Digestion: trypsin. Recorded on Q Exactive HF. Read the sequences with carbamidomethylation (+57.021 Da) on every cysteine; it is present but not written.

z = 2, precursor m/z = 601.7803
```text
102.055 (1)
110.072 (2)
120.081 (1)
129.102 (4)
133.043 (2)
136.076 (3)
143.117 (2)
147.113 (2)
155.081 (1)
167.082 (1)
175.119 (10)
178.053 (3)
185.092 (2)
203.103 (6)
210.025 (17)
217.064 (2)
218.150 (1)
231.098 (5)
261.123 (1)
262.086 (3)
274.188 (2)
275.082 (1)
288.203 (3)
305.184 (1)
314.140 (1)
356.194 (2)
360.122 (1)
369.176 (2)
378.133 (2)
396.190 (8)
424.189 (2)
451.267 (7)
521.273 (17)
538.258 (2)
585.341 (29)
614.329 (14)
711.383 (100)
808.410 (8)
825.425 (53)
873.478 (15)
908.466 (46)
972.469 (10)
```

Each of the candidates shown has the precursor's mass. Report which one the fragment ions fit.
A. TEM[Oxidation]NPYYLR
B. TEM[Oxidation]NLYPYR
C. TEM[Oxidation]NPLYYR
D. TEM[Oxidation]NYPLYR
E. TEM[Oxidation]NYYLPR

A. The matched b and y ions number 10 for A, 7 for B, 8 for C, 8 for D and 7 for E.

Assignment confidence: 0.99
Peak annotations: 711.38: y5 | 825.43: y6 | 908.47: y7-CH4SO | 614.33: y4 | 972.47: y7 | 175.12: y1 | 451.27: y3 | 203.10: a2 | 231.10: b2 | 262.09: int M[Oxidation]N | 136.08: immonium Y | 288.20: y2 | 378.13: b3 | 424.19: int PYY | 356.19: y5 2+ | 261.12: int PY | 360.12: b3-H2O | 102.06: immonium E